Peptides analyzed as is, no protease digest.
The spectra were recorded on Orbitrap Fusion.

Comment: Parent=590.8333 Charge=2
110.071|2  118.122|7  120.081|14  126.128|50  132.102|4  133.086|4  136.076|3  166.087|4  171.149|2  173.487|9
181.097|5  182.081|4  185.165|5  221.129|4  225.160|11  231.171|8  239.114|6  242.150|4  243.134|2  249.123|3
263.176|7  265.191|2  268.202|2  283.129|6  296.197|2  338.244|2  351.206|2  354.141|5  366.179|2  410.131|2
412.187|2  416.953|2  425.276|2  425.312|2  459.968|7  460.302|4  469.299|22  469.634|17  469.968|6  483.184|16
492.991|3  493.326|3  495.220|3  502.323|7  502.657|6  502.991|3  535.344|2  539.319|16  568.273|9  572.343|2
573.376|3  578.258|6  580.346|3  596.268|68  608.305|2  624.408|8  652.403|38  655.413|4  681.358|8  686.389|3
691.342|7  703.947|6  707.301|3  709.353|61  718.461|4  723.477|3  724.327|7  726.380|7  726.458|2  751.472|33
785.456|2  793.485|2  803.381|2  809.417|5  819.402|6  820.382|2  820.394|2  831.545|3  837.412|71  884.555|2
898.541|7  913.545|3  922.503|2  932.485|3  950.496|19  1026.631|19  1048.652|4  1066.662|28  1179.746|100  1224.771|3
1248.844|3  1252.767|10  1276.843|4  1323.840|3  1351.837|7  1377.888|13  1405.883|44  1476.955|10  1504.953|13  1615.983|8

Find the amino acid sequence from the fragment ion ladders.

The neutral mass of the precursor (m/z 590.8333, 2+) is 1179.652 Da.

Stepping through the b ions from the N-terminus, beginning from a proton (1.007):
b2 239.114: +238.107 = a gap that could be H + T
b3 354.141: +115.027 = D
b4 483.184: +129.043 = E
b5 596.268: +113.084 = L/I
b6 709.353: +113.085 = L/I
b7 837.412: +128.059 = Q
b8 950.496: +113.084 = L/I
What is left from the last b ion to MH+ less water: 212.15 = a gap that could be L/I + V

From these steps alone: [238.107 Da]DELLQL[212.15 Da]. L is written for L/I.

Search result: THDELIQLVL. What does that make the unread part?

238.107: TH, 238.107 by calculation
212.15: VL, 212.152 by calculation
Peptide mass: 1179.650 Da (calculated).

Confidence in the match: confident, 99%
Peaks accounted for: b7 (837.412); b5 (596.268); b6 (709.353); b8 (950.496); b4 (483.184); a5 (568.273); a6 (681.358); y2 (231.171); b6-H2O (691.342); b5-H2O (578.258); b7-H2O (819.402); b2 (239.114); b3 (354.141); a7 (809.417); y1 (132.102); b8-H2O (932.485); internal-HDEL (495.220); H immonium (110.071); a8 (922.503); b7-NH3 (820.382)